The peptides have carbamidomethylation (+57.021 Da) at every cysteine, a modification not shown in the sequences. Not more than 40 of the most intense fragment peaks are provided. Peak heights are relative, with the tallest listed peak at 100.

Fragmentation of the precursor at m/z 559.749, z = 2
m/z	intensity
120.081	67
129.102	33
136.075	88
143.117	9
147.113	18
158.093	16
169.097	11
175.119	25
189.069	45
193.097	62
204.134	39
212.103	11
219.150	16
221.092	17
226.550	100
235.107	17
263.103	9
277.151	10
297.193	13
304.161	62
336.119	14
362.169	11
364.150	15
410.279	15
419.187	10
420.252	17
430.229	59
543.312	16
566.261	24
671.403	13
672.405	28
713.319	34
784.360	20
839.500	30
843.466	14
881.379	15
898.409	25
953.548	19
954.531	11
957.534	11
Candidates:
  GYNAFFDER (99%)
Modifications: none; Share of listed intensity explained: 46%; Cleavages seen: 7 of 8; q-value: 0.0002; Measured neutral mass: 1117.483 Da
Ion assignments: 175.119 = y1, 304.161 = y2, 419.187 = y3, 566.261 = y4, 713.319 = y5, 784.360 = y6, 898.409 = y7, 221.092 = b2, 158.093 = y1-NH3, 881.379 = y7-NH3, 193.097 = a2, 235.107 = int(FD-CO), 263.103 = int(FD), 120.081 = immonium F, 136.075 = immonium Y
Probable second peptide in the scan: MGATDFVNPAKLPEGK, charge 3, m/z 558.95; its peaks: 147.113 = y1, 189.069 = b2, 204.134 = y2, 430.229 = y4, 543.312 = y5, 671.403 = y6, 839.500 = y8

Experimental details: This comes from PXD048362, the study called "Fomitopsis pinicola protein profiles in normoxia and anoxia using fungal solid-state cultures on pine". The origin of the sample is Fomitopsis pinicola. Enzyme: trypsin. For these measurements the instrument was Orbitrap Exploris 480.